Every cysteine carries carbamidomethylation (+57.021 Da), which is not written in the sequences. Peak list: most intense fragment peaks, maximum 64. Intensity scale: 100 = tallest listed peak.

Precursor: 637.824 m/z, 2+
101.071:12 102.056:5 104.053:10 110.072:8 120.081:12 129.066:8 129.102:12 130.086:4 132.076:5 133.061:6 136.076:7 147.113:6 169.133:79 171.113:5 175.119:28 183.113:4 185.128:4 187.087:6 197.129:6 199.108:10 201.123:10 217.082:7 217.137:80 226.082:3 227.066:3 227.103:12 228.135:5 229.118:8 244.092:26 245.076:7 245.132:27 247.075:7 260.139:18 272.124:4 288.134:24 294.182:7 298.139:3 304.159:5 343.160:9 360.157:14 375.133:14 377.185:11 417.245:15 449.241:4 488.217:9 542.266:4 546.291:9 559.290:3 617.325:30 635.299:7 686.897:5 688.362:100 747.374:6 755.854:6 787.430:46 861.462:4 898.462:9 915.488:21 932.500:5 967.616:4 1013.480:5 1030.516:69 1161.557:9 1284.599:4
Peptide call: LMDQVAAELER
Confidence in the match: near certain, 99%
Modifications: none | Theoretical neutral mass: 1273.6336 Da | Intensity explained: 63% | Backbone bonds with an ion: 10 of 10 | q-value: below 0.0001 | From protein: GNAT family N-acetyltransferase (MXAN_6093, Q1CZE5) | Location: 155-165 | Measured neutral mass: 1273.633 Da
Peak identities:
101.07 immonium Q
102.06 immonium E
104.05 immonium M
171.11 internal VA
175.12 y1
217.14 a2
228.14 internal QV
244.09 internal DQ
245.13 b2
247.08 internal MD
272.12 internal AAE
304.16 y2
343.16 internal DQV
360.16 b3
375.13 internal MDQ
417.25 y3
449.24 y8-H2O^2+
488.22 b4
546.29 y4
617.33 y5
688.36 y6
787.43 y7
898.46 y8-NH3
915.49 y8
1013.48 y9-NH3
1030.52 y9
1161.56 y10

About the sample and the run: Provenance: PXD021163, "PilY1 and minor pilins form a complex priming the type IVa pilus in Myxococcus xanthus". Source species: Myxococcus xanthus DK 1622. Experimental condition: strain: DK1622 derivative. Enzymatic digestion was performed using trypsin. Spectra from Q Exactive.